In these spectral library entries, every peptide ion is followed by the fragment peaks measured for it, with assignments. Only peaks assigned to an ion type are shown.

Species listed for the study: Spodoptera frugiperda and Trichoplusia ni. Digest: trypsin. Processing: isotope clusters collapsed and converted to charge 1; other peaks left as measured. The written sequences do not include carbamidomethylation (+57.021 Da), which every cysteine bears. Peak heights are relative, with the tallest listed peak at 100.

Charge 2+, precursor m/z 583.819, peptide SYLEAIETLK
mz: 223.108; y: 100; annotation: a2 | mz: 916.532; y: 58; annotation: y8 | mz: 803.450; y: 55; annotation: y7 | mz: 251.102; y: 42; annotation: b2
mz: 674.414; y: 38; annotation: y6 | mz: 136.076; y: 10; annotation: imm Y | mz: 490.288; y: 9; annotation: y4 | mz: 603.369; y: 8; annotation: y5
mz: 243.133; y: 7; annotation: int LE | mz: 215.138; y: 7; annotation: int TL | mz: 361.243; y: 7; annotation: y3 | mz: 129.102; y: 6; annotation: y1-H2O
mz: 147.113; y: 5; annotation: y1
Reliability: confident, 99%

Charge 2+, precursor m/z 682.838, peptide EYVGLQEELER
mz: 973.496; y: 100; annotation: y8 | mz: 803.391; y: 41; annotation: y6 | mz: 1072.565; y: 40; annotation: y9 | mz: 265.119; y: 36; annotation: a2
mz: 293.114; y: 22; annotation: b2 | mz: 675.332; y: 20; annotation: y5 | mz: 916.476; y: 16; annotation: y7 | mz: 786.367; y: 10; annotation: y6-NH3
mz: 374.171; y: 9; annotation: b3-H2O | mz: 546.289; y: 9; annotation: y4 | mz: 431.193; y: 8; annotation: b4-H2O | mz: 785.380; y: 7; annotation: y6-H2O
mz: 275.103; y: 6; annotation: b2-H2O | mz: 175.120; y: 5; annotation: y1 | mz: 417.246; y: 5; annotation: y3 | mz: 956.474; y: 5; annotation: y8-NH3
mz: 136.076; y: 4; annotation: imm Y | mz: 304.162; y: 3; annotation: y2 | mz: 143.118; y: 2; annotation: int GL-CO | mz: 657.322; y: 2; annotation: y5-H2O
mz: 1054.553; y: 2; annotation: y9-H2O | mz: 171.113; y: 2; annotation: int GL | mz: 449.202; y: 2; annotation: b4 | mz: 242.150; y: 1; annotation: int LQ
mz: 392.183; y: 1; annotation: b3 | mz: 258.108; y: 1; annotation: int QE | mz: 299.172; y: 1; annotation: int GLQ | mz: 955.488; y: 1; annotation: y8-H2O
mz: 1055.544; y: 1; annotation: y9-NH3 | mz: 270.181; y: 1; annotation: int VGL
Reliability: confident, 99%

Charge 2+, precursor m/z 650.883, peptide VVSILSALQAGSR
mz: 789.422; y: 100; annotation: y8 | mz: 1102.623; y: 97; annotation: y11 | mz: 902.506; y: 91; annotation: y9 | mz: 171.149; y: 33; annotation: a2
mz: 702.390; y: 27; annotation: y7 | mz: 268.166; y: 22; annotation: b3-H2O | mz: 199.144; y: 22; annotation: b2 | mz: 631.352; y: 20; annotation: y6
mz: 286.176; y: 19; annotation: b3 | mz: 1015.592; y: 16; annotation: y10 | mz: 381.250; y: 13; annotation: b4-H2O | mz: 518.269; y: 11; annotation: y5
mz: 390.209; y: 9; annotation: y4 | mz: 173.129; y: 8; annotation: int SI-CO | mz: 201.124; y: 7; annotation: int SI | mz: 319.173; y: 5; annotation: y3
mz: 1084.606; y: 5; annotation: y11-H2O | mz: 399.261; y: 4; annotation: b4 | mz: 413.276; y: 4; annotation: int VSIL | mz: 371.266; y: 4; annotation: a4
mz: 314.206; y: 4; annotation: int SIL | mz: 282.182; y: 4; annotation: int VSI-H2O | mz: 771.409; y: 3; annotation: y8-H2O | mz: 884.498; y: 3; annotation: y9-H2O
mz: 300.191; y: 3; annotation: int VSI | mz: 1201.691; y: 2; annotation: y12 | mz: 175.119; y: 2; annotation: y1 | mz: 885.480; y: 2; annotation: y9-NH3
mz: 262.151; y: 2; annotation: y2 | mz: 501.245; y: 1; annotation: y5-NH3 | mz: 187.108; y: 1; annotation: int VS
Reliability: confident, 99%

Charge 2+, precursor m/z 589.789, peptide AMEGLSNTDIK
mz: 976.497; y: 100; annotation: y9 | mz: 847.453; y: 97; annotation: y8 | mz: 175.090; y: 88; annotation: a2 | mz: 677.348; y: 71; annotation: y6
mz: 203.085; y: 42; annotation: b2 | mz: 958.486; y: 30; annotation: y9-H2O | mz: 790.431; y: 21; annotation: y7 | mz: 260.197; y: 15; annotation: y2
mz: 147.113; y: 10; annotation: y1 | mz: 418.158; y: 9; annotation: int SNTD | mz: 476.271; y: 8; annotation: y4 | mz: 261.090; y: 7; annotation: int ME
mz: 375.223; y: 6; annotation: y3 | mz: 318.112; y: 5; annotation: int MEG | mz: 233.096; y: 5; annotation: int ME-CO | mz: 129.102; y: 5; annotation: y1-H2O
mz: 332.126; y: 4; annotation: b3 | mz: 660.322; y: 3; annotation: y6-NH3 | mz: 130.087; y: 2; annotation: y1-NH3 | mz: 659.331; y: 2; annotation: y6-H2O
mz: 573.294; y: 2; annotation: y5-NH3 | mz: 202.082; y: 2; annotation: int SN | mz: 389.145; y: 2; annotation: b4 | mz: 216.100; y: 2; annotation: int NT
mz: 187.071; y: 2; annotation: int EG
Reliability: confident, 99%

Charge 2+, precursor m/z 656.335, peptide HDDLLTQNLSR
mz: 1174.611; y: 100; annotation: y10 | mz: 1059.583; y: 68; annotation: y9 | mz: 253.093; y: 39; annotation: b2 | mz: 944.551; y: 31; annotation: y8
mz: 718.387; y: 27; annotation: y6 | mz: 831.476; y: 25; annotation: y7 | mz: 481.203; y: 12; annotation: b4 | mz: 368.120; y: 11; annotation: b3
mz: 647.326; y: 11; annotation: precursor-H2O++ | mz: 175.119; y: 9; annotation: y1 | mz: 1041.563; y: 7; annotation: y9-H2O | mz: 350.110; y: 7; annotation: b3-H2O
mz: 201.123; y: 6; annotation: int LS
Reliability: confident, 99%